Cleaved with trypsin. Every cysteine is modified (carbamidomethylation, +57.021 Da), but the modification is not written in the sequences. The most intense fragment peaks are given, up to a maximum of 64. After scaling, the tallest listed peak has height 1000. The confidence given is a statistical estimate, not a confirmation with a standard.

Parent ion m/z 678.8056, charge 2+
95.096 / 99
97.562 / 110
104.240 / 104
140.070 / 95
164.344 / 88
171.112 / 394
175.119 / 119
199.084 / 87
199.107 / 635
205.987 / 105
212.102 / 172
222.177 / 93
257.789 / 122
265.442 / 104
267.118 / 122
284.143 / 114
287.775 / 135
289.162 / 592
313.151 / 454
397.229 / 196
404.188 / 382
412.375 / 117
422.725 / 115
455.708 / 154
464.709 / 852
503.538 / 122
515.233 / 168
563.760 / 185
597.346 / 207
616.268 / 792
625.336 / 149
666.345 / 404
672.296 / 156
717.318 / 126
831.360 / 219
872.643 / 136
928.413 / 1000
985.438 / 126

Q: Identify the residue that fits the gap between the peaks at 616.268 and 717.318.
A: The gap equals 101.050 and corresponds to threonine (T), which has a residue mass of 101.048.

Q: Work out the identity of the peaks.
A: 175.119 (y1), 289.162 (y3), 404.188 (y4), 616.268 (y6), 717.318 (y7), 831.360 (y8), 928.413 (y9), 464.709 (y9++), 515.233 (y10++), 563.760 (y11++), 455.708 (y9-H2O++), 171.112 (internal TP-CO), 199.107 (internal TP), 212.102 (internal PN), 313.151 (internal TPN)

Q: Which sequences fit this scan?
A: ETPTPNTPN[Deamidated]DGGR
Match confidence: secure

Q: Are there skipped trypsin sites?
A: None present.

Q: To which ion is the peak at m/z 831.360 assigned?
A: The ion at m/z 831.360 is y8, corresponding to the last 8 residues (NTPNDGGR), charge 1+.

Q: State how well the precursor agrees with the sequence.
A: Since the calculated m/z is 678.8049, the error works out to +1.0 ppm.